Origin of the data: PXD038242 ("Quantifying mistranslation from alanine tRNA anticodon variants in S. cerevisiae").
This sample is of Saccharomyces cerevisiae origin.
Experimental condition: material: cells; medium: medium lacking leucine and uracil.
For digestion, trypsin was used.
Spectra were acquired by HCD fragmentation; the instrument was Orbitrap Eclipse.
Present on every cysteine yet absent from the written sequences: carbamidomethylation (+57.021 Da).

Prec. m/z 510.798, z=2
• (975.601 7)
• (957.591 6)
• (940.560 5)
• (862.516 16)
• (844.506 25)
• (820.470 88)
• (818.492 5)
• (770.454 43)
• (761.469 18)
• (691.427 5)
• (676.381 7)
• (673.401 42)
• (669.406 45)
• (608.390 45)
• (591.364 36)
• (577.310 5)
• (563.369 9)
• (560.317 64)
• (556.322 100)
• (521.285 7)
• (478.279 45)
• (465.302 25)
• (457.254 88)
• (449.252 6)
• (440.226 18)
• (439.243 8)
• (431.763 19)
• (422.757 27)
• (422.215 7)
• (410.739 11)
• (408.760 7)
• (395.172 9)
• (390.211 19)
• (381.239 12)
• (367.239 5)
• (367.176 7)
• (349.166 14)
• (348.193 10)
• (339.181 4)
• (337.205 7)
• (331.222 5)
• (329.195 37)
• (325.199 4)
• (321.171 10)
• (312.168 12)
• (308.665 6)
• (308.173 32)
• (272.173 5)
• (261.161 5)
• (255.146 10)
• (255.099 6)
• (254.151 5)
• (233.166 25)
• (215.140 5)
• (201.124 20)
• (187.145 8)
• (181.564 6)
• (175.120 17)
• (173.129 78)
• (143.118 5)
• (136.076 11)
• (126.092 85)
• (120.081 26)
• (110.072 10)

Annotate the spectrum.
175.12 (y1); 390.21 (y3); 560.32 (y4); 673.40 (y5); 337.21 (y5 2+); 820.47 (y6); 410.74 (y6 2+); 201.12 (b2); 348.19 (b3); 173.13 (a2); 120.08 (immonium F); 126.09 (immonium K(ac)-NH3); 143.12 (immonium K(ac))

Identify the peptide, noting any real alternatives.
  SIFIK(ac)TNR	very strong

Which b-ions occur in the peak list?
b2 and b3.

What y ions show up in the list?
y1, y3, y4, y5 and y6.